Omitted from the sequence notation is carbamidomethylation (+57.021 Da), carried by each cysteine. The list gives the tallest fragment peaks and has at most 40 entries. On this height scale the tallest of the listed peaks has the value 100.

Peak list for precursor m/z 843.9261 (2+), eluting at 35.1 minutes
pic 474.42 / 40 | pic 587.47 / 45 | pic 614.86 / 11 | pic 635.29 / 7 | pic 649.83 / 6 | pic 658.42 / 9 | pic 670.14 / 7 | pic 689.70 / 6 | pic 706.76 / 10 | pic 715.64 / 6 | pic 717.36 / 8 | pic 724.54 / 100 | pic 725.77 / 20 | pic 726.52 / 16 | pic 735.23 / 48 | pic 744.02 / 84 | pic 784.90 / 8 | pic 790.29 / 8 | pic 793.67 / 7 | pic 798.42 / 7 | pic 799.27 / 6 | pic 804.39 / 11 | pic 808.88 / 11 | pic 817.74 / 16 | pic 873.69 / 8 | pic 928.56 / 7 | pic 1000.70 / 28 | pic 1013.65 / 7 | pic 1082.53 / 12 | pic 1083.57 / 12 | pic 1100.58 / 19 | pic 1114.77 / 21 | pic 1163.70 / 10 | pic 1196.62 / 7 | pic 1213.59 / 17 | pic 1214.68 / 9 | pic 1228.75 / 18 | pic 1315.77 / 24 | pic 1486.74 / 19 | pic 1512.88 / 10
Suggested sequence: TVGNSNNYLHLSVLR
Confidence in the match: very strong
Calculated mass: 1685.8849 Da | Precursor mass error: -28.0 ppm | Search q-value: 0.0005 | Protein: Complement C3 (C3, P01024) | Measured neutral mass: 1685.838 Da | Order taken from the database: Y8-L9, S12-L14
Explained peaks:
mz,ion
474.42,y4
587.47,y5
724.54,y6
1000.70,y8
1114.77,y9
1228.75,y10
614.86,y10++
1315.77,y11
658.42,y11++
715.64,y12++
1486.74,y13
744.02,y13++
793.67,y14++
1100.58,b10
1213.59,b11
1512.88,b14
735.23,y13-H2O++
1082.53,b10-H2O
1083.57,b10-NH3
1196.62,b11-NH3
1214.68,b11 iso1

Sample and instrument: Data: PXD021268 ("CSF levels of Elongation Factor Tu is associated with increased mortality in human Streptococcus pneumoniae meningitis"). Material from Homo sapiens was analysed. Recorded for this sample: material: cerebrospinal fluid; clinical group: pneumococcal meningitis; time: hospital admission, before antibiotics. Protease: trypsin. For these measurements the instrument was LTQ Orbitrap and fragmentation was done by CID. The fragment scans are low resolution (about ±0.5 m/z).